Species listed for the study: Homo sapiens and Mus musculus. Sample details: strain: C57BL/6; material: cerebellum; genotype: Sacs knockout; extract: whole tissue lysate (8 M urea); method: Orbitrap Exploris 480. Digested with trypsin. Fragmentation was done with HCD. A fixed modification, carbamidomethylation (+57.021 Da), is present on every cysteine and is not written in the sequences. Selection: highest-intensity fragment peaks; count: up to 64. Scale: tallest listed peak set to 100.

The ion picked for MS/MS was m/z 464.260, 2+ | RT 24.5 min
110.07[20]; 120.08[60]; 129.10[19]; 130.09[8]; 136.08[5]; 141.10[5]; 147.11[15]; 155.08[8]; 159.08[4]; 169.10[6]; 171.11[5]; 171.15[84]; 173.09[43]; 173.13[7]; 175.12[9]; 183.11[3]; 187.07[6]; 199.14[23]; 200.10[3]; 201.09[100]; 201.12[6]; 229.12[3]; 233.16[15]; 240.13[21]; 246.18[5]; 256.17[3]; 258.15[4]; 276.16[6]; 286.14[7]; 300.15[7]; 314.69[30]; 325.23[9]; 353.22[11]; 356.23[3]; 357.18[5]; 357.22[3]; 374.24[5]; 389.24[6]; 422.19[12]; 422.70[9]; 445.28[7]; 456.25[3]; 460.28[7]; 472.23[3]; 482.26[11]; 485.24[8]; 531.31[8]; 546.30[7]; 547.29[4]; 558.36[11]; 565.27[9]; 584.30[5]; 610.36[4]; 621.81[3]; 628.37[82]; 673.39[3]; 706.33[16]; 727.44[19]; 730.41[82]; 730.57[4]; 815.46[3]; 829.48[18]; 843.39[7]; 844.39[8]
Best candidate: AEVPAALEK (very high)
Elemental formula: C41H70N10O14 | Theoretical neutral mass: 926.5073 Da | Intensity explained: 43% | Bond coverage: 7 of 8 | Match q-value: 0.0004 | Protein: Thiamine-triphosphatase (Thtpa, Q8JZL3) | Position in protein: 166-174
Assignments: 129.10 y1-H2O; 130.09 y1-NH3; 147.11 y1; 173.09 a2; 201.09 b2; 240.13 int(PAA); 256.17 int(AAL); 258.15 y2-H2O; 276.16 y2; 300.15 b3; 314.69 y6^2+; 353.22 int(PAAL); 389.24 y3; 460.28 y4; 482.26 int(PAALE); 531.31 y5; 610.36 y6-H2O; 628.37 y6; 727.44 y7